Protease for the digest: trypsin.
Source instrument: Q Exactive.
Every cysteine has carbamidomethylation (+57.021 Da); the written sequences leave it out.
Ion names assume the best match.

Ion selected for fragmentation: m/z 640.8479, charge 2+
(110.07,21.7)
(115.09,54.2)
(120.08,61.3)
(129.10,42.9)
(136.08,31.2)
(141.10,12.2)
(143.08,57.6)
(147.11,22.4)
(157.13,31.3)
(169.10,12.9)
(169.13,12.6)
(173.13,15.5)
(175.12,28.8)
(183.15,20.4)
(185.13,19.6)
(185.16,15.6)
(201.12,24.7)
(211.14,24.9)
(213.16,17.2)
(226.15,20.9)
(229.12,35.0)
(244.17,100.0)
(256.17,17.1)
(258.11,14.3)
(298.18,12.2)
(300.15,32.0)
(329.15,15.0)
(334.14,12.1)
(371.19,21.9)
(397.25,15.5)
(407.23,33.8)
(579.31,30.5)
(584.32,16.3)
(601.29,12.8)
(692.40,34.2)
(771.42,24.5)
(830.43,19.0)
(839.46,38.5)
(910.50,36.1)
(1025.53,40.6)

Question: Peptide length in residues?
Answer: A total of 12 residues.

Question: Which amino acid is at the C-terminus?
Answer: The residue is lysine (K).

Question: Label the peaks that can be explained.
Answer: 115.09 a2, 120.08 imm F, 129.10 y1-H2O, 136.08 imm Y, 143.08 b2, 147.11 y1, 157.13 AL-CO internal, 185.13 AL internal, 201.12 LD-CO internal, 226.15 y2-H2O, 229.12 LD internal, 244.17 y2, 256.17 b3, 300.15 ALD internal, 334.14 DAF internal, 371.19 b4, 407.23 y3, 579.31 y5, 692.40 y6, 839.46 y7, 910.50 y8, 1025.53 y9

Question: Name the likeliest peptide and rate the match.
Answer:
#1 AALDAFLTAYPK (prob. 99%)

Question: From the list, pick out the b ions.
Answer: b2, b3 and b4.

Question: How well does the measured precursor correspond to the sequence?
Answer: The m/z should be 640.8479 in theory, so the error is 0.0 ppm.